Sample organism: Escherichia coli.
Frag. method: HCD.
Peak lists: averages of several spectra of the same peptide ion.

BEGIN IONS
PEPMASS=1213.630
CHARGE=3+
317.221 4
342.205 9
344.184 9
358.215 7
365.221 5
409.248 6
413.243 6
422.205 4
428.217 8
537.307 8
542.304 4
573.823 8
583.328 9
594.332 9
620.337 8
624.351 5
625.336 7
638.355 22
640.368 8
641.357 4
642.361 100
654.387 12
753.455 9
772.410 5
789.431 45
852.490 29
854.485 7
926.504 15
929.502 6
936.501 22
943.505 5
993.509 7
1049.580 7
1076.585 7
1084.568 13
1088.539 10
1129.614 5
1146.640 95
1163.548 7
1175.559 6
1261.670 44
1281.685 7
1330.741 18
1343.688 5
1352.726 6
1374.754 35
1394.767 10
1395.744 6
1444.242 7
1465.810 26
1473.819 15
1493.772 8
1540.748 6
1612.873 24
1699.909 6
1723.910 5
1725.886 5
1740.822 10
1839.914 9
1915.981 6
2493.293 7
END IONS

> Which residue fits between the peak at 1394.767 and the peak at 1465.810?
Subtraction gives 71.043, which matches the residue mass of alanine (A) (71.037).

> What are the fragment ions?
317.221 = y3 +IGK | 642.361 = y7 | 789.431 = y8 +F | 936.501 = y9 +F | 1049.580 = y10 +L | 1146.640 = y11 +P | 573.823 = y11^2+ | 1261.670 = y12 +D | 1374.754 = y13 +I | 1473.819 = y14 +V | 1723.910 = y16 +SY | 1343.688 = y25^2+ | 342.205 = b3 +LDL | 413.243 = b4 +A | 654.387 = b6 +QL | 753.455 = b7 +V | 1281.685 = b12 | 1394.767 = b13 +L | 1465.810 = b14 +A | 1612.873 = b15 +F | 1699.909 = b16 +S | 1915.981 = b18 +TD | 2493.293 = b23 | 625.336 = y7-NH3 | 772.410 = y8-NH3 | 1129.614 = y11-NH3 | 358.215 = internal-PLF | 428.217 = internal-DLAQ

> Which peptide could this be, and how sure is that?
1) LDLAQLVAEGDRLAFSTDSYVIDPLFFPGGNIGK [secure, 99%]